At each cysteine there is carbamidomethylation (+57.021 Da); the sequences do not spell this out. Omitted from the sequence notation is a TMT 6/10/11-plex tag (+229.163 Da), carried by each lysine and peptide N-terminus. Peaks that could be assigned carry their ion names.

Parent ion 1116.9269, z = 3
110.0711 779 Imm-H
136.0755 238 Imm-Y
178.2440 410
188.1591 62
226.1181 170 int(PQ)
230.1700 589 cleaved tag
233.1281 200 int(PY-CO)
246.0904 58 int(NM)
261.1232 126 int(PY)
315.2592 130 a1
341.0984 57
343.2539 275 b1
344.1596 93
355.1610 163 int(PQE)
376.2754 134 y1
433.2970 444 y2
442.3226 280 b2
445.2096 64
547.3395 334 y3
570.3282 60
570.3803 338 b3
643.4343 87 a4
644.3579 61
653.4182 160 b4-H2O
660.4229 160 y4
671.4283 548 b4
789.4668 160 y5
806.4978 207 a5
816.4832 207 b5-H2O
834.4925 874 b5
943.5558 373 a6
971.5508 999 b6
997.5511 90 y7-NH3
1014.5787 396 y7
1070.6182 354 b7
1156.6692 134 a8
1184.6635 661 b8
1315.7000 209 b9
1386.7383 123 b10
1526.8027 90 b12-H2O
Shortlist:
- IVQTYHVNMAGTNPYTTITPQEINGK: 0.99
Modified residues: only the fixed ones; Chemical formula: C143[13C]8H240N36[15N]2O45S; Precursor error: -0.0 ppm; Explained intensity: 93%; Protein's organism: Homo sapiens

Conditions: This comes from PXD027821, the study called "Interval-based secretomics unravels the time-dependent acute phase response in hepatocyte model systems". The sample analysed here came from Homo sapiens. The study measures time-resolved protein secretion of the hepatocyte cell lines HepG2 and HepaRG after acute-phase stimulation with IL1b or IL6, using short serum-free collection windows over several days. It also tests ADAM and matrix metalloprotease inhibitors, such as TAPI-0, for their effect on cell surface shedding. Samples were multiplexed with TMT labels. Protease for the digest: trypsin. MS instrument: Q Exactive.